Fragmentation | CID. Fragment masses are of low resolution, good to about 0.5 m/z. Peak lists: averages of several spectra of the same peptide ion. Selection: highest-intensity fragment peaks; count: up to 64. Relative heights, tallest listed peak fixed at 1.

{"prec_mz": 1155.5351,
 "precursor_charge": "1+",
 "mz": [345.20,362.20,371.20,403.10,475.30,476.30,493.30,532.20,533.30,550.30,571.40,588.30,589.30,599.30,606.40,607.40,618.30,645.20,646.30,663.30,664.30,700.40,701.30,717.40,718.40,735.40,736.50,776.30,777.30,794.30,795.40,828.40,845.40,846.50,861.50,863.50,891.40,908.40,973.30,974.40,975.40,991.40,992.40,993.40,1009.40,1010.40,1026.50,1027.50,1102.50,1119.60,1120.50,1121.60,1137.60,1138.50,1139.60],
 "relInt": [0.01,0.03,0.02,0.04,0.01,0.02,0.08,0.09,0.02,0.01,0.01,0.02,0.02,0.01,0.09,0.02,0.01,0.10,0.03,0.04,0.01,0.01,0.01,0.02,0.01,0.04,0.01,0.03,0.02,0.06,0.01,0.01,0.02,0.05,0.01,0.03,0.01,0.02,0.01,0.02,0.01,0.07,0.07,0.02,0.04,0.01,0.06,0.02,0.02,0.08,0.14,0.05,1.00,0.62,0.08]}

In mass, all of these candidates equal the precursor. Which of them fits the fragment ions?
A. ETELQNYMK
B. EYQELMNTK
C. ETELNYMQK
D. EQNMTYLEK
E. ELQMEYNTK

Answer: B, EYQELMNTK. Ion matches (b and y): 2 for A, 11 for B, 2 for C, 2 for D and 6 for E.

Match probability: 99%
Explained peaks:
| m/z | ion |
|---|---|
| 493.30 | y4+ |
| 532.20 | b4-H2O+ |
| 533.30 | b4-H2O+ iso1 |
| 606.40 | y5+ |
| 607.40 | y5+ iso1 |
| 645.20 | b5-H2O+ |
| 646.30 | b5-H2O+ iso1 |
| 663.30 | b5+ |
| 664.30 | b5+ iso1 |
| 735.40 | y6+ |
| 736.50 | y6+ iso1 |
| 776.30 | b6-H2O+ |
| 794.30 | b6+ |
| 795.40 | b6+ iso1 |
| 863.50 | y7+ |
| 991.40 | b8-H2O+ |
| 1026.50 | y8+ |
| 1027.50 | y8+ iso1 |
| 1137.60 | p-H2O+ |